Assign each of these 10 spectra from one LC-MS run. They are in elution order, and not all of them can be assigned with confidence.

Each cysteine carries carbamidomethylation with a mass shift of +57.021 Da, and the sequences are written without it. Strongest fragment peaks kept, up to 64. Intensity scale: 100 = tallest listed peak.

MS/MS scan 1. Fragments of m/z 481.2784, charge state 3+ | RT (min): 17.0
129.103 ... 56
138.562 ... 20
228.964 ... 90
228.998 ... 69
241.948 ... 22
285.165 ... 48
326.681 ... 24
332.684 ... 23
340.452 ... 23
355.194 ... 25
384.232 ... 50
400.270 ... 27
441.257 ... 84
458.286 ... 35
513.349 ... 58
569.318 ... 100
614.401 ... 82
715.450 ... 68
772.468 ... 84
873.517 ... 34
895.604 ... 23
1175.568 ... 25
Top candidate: RQVGQTGTTIRPK
ID confidence: 99%
Not ruled out: none
Identified fragments:
129.103,y1-H2O
285.165,b2
326.681,b6-H2O^2+
355.194,b7-H2O^2+
384.232,b3
400.270,y3
441.257,b4
513.349,y4
569.318,b5
614.401,y5
715.450,y6
772.468,y7
873.517,y8

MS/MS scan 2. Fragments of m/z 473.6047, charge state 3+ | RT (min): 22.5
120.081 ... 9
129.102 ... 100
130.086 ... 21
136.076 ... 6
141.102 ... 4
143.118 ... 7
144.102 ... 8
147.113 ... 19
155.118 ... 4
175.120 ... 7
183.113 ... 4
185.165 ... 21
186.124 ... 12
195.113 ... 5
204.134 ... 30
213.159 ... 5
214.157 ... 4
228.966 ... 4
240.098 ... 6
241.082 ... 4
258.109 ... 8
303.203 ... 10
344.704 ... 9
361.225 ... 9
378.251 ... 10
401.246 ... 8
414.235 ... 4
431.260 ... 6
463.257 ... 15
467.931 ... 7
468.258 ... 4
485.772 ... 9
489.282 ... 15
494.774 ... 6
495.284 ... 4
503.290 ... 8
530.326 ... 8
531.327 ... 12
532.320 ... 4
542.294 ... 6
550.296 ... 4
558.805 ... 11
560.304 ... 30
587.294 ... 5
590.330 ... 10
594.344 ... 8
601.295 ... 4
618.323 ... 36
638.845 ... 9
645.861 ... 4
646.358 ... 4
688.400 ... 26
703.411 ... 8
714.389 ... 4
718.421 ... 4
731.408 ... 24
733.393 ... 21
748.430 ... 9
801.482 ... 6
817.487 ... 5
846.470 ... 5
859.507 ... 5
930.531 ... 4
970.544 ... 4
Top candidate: K[+14.0157]AFQELKEQVGK
ID confidence: 90%
Not ruled out: none
Identified fragments:
120.081,imm(F)
129.102,y1-H2O
130.086,y1-NH3
147.113,y1
186.124,y2-H2O
204.134,y2
214.157,b2
240.098,int(QE-H2O)
258.109,int(QE)
303.203,y3
344.704,y6^2+
361.225,b3
401.246,y7^2+
414.235,y4-NH3
431.260,y4
467.931,precursor-NH3^3+
485.772,b8-H2O^2+
489.282,b4
494.774,b8^2+
542.294,y5-H2O
550.296,b9-NH3^2+
558.805,b9^2+
560.304,y5
590.330,a5
601.295,b5-NH3
618.323,b5
638.845,y11^2+
688.400,y6
703.411,a6
714.389,b6-NH3
731.408,b6
801.482,y7
859.507,b7
930.531,y8
970.544,b8-H2O

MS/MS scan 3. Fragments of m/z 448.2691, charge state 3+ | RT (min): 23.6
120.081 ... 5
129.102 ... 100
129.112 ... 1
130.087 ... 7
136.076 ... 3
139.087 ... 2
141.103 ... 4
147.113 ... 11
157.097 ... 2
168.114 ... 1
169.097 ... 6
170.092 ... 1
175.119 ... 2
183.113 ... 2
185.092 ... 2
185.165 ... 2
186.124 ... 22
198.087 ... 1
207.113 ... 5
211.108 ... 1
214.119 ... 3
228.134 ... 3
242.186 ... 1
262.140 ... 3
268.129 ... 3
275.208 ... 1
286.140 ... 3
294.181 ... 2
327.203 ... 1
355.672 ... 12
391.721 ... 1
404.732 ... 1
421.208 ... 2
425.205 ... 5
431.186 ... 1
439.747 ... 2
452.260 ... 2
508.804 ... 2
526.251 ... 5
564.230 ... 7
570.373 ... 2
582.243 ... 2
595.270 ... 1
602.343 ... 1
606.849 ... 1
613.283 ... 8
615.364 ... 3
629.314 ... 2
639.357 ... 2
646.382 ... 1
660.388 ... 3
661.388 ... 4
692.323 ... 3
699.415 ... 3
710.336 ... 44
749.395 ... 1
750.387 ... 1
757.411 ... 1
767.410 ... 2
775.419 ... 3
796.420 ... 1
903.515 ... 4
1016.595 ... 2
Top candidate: none found

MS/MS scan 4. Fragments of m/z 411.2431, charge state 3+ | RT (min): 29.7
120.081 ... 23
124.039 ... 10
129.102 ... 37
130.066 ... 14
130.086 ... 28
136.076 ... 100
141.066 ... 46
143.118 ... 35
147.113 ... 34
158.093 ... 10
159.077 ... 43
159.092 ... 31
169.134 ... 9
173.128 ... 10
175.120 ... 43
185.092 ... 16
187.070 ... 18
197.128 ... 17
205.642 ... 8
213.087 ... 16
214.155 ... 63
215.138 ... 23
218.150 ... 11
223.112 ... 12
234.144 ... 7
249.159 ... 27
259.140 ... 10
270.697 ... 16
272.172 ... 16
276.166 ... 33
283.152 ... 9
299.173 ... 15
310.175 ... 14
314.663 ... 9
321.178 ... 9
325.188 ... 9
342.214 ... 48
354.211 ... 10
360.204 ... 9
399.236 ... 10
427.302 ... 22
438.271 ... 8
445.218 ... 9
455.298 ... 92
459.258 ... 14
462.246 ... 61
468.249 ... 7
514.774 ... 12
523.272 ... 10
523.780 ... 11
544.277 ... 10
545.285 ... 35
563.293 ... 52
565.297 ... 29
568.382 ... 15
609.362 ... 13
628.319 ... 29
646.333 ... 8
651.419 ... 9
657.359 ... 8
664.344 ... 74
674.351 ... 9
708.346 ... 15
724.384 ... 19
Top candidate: AK[+14.0157]QILTTWTR
ID confidence: 90%
Not ruled out: none
Identified fragments:
158.093,y1-NH3
159.092,imm(W)
175.120,y1
197.128,b2-NH3
214.155,b2
215.138,int(LT)
223.112,y3-NH3^2+
259.140,y2-NH3
276.166,y2
325.188,b3-NH3
342.214,b3
427.302,a4
438.271,b4-NH3
445.218,y3-NH3
455.298,b4
462.246,y3
545.285,y4-H2O
563.293,y4
568.382,b5
646.333,y5-H2O
651.419,b6-H2O
664.344,y5

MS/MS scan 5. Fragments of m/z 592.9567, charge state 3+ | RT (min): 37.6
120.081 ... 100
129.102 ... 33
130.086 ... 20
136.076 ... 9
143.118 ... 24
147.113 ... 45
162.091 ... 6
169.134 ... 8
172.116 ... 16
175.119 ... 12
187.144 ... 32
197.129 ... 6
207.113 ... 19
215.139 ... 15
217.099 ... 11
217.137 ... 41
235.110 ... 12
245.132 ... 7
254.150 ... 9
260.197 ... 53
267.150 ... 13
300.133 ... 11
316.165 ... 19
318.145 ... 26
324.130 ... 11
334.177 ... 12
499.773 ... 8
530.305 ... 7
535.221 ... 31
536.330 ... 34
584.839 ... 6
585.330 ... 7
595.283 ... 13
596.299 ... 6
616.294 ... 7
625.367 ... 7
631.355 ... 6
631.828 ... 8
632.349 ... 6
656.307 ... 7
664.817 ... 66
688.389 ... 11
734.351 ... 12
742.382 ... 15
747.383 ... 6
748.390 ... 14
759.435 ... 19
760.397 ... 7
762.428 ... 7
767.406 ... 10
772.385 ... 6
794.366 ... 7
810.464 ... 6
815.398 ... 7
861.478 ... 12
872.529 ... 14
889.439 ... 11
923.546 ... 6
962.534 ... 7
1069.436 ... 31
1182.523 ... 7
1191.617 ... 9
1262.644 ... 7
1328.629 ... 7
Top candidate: FSTIPPREN[+0.9840]GGNMDIK
ID confidence: 85%
Not ruled out: none
Identified fragments:
120.081,imm(F)
129.102,y1-H2O
130.086,y1-NH3
147.113,y1
207.113,a2
217.099,b2-H2O
235.110,b2
260.197,y2
318.145,b3-H2O
595.283,int(PPREN[+0.9840])
616.294,y11^2+
656.307,y12-NH3^2+
664.817,y12^2+
734.351,y7
815.398,y15^2+
1328.629,y12

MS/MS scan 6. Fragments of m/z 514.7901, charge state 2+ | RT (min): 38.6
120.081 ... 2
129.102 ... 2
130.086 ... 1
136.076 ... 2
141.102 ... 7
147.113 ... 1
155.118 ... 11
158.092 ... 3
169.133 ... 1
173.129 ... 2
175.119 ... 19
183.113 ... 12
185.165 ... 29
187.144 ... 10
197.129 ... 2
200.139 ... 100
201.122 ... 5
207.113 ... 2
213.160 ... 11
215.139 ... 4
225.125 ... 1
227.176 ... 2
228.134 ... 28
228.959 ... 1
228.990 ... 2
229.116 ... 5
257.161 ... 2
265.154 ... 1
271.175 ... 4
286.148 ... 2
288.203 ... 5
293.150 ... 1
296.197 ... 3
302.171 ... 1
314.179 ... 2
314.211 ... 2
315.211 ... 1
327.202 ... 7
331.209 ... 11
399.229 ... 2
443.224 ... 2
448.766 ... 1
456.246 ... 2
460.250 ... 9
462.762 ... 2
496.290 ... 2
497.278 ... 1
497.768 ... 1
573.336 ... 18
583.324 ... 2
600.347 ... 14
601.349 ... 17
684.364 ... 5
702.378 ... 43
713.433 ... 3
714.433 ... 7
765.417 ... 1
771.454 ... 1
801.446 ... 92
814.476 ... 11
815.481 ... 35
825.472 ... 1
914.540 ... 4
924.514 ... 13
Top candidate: no reliable match

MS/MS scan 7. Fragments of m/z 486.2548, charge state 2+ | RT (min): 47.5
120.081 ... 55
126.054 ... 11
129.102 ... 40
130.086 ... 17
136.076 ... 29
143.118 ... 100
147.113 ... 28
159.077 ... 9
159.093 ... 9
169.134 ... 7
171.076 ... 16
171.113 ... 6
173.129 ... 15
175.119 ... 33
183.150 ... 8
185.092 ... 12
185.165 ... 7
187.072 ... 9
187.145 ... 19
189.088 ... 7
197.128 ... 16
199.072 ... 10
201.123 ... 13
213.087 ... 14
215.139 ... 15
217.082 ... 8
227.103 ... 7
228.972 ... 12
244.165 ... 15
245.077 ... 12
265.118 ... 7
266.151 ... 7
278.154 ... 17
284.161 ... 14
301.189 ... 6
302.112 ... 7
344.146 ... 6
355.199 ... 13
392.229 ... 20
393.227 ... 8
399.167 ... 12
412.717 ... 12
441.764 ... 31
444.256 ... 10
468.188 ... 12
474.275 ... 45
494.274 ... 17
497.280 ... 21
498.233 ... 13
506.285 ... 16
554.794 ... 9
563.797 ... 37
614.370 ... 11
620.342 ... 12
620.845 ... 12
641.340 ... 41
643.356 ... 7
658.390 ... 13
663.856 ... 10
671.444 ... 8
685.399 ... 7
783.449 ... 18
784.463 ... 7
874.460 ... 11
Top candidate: PDWVPVMK
ID confidence: 99%
Not ruled out: none
Identified fragments:
129.102,y1-H2O
130.086,y1-NH3
147.113,y1
159.093,imm(W)
185.092,a2
213.087,b2
278.154,y2
399.167,b3
474.275,y4
498.233,b4

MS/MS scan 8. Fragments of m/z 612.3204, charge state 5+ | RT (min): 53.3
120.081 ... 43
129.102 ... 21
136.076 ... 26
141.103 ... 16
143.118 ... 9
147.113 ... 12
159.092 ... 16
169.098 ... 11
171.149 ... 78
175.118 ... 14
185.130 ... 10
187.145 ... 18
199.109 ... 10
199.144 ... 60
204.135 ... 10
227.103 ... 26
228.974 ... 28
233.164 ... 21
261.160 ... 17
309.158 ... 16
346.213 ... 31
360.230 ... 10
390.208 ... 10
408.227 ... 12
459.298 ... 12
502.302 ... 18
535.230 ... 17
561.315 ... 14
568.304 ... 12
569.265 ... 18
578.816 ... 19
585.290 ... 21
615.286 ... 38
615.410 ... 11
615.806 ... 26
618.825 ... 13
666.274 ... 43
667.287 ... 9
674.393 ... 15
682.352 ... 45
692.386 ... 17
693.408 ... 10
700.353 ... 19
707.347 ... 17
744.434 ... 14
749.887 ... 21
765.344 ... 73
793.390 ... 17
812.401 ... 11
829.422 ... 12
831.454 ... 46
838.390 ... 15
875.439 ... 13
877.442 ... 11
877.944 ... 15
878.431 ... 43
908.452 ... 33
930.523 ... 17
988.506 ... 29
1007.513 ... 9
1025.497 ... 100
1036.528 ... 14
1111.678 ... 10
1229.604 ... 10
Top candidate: IMHEHNIIPAGTMIVGLPEEKEDDVIR selected as M+1
ID confidence: 45%
Not ruled out: none
Identified fragments:
175.118,y1
502.302,y4
700.353,y12^2+
749.887,y13^2+
829.422,b15^2+
988.506,b8
1229.604,y10

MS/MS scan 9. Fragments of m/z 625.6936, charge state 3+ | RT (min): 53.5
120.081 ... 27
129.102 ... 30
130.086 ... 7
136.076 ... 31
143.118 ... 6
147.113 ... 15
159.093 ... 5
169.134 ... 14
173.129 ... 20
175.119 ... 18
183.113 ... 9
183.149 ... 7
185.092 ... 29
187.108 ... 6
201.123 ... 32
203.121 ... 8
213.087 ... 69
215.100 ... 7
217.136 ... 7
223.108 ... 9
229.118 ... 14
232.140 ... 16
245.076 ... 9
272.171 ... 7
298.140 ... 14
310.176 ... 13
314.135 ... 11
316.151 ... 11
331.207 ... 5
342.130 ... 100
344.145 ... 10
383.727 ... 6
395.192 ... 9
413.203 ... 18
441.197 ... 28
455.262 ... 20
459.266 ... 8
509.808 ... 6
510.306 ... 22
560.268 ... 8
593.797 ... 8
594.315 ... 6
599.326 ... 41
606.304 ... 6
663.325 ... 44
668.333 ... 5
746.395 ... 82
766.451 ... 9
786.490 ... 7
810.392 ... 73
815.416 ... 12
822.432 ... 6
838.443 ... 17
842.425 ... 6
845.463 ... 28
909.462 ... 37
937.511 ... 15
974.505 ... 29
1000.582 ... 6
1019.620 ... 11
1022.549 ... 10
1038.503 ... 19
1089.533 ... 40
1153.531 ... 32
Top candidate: VPIDKEELALPTLPPGGK selected as M+1
ID confidence: 35%
Not ruled out: none
Identified fragments:
129.102,y1-H2O
130.086,y1-NH3
147.113,y1
169.134,a2
187.108,y2-NH3
383.727,y8^2+
455.262,y5
766.451,y8

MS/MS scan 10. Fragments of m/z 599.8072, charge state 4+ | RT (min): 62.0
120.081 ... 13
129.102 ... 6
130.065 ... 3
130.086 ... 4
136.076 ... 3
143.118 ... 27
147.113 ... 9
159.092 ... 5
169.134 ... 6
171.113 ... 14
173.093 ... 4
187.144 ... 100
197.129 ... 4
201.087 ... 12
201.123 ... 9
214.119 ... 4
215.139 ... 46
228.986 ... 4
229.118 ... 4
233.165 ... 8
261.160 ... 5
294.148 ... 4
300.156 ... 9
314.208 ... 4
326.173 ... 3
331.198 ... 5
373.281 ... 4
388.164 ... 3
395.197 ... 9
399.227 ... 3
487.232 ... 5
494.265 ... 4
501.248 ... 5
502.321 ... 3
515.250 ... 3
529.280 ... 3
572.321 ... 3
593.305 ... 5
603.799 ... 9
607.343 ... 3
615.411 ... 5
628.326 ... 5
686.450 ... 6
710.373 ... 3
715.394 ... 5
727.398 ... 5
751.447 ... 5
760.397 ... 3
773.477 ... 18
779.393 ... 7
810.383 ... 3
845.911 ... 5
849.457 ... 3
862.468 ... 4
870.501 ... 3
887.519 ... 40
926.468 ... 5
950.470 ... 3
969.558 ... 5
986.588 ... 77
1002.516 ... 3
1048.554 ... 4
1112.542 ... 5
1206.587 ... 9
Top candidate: VAEVVAHELAHQWFGN[+0.9840]LVTM[+15.9949]K
ID confidence: 95%
Not ruled out: none
Identified fragments:
120.081,imm(F)
129.102,y1-H2O
130.086,y1-NH3
143.118,a2
147.113,y1
159.092,imm(W)
171.113,b2
294.148,y2
300.156,b3
314.208,int(LVT)
331.198,y3-CH4SO
395.197,y3
399.227,b4
494.265,y4
607.343,y5
715.394,y7-CH4SO
779.393,y7
845.911,y14^2+
862.468,y8-CH4SO
926.468,y8
1112.542,y9

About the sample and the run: The sample: organism: Metallosphaera javensis; material: whole cells; treatment: none (host monoculture). Proteolysis was carried out with trypsin. MS instrument: Orbitrap Exploris 480 | fragmentation: HCD.